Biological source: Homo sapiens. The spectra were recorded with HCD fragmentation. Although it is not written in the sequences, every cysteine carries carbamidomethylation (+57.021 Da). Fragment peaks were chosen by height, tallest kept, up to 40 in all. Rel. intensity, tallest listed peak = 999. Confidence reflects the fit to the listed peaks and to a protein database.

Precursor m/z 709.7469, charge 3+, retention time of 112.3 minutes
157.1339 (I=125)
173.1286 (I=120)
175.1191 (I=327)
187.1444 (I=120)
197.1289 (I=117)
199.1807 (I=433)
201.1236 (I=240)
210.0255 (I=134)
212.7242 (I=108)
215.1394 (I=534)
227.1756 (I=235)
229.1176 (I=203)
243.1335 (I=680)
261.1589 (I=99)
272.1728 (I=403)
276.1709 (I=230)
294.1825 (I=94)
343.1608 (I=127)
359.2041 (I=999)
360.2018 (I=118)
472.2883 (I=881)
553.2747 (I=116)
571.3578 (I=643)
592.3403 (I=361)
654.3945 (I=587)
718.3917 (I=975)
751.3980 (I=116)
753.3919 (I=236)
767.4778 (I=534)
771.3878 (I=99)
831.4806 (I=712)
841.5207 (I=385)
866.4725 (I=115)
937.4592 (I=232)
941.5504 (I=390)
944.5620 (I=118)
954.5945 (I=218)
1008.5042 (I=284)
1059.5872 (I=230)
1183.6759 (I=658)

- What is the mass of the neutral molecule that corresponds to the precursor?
  2126.219 Da, obtained as 3 × (m/z − 1.00728).

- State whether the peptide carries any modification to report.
  Yes, this peptide carries oxidation on M13.

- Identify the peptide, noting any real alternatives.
  LEFKPLLLNDLLM(ox)VLSPR
Conf.: near certain, 99%

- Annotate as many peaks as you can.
  359.2041 (y3) | 718.3917 (y6) | 472.2883 (y4) | 831.4806 (y7) | 243.1335 (b2) | 1183.6759 (b10) | 571.3578 (y5) | 654.3945 (y6-CH4SO) | 215.1394 (a2) | 767.4778 (y7-CH4SO) | 199.1807 (internal LL-CO) | 272.1728 (y2) | 841.5207 (b7) | 592.3403 (b10++) | 175.1191 (y1) | 201.1236 (internal LS) | 227.1756 (internal LL) | 276.1709 (internal FK) | 1059.5872 (y9) | 954.5945 (b8) | 229.1176 (internal DL) | 343.1608 (internal LND) | 173.1286 (internal LS-CO) | 944.5620 (y8)

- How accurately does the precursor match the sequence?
  Calculated m/z 709.7464 implies an error of +0.7 ppm.

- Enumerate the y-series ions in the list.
  y1, y2, y3, y4, y5, y6, y7, y8 and y9.

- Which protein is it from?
  Clathrin heavy chain 1 (CLTC, Q00610), residues 1412 to 1429.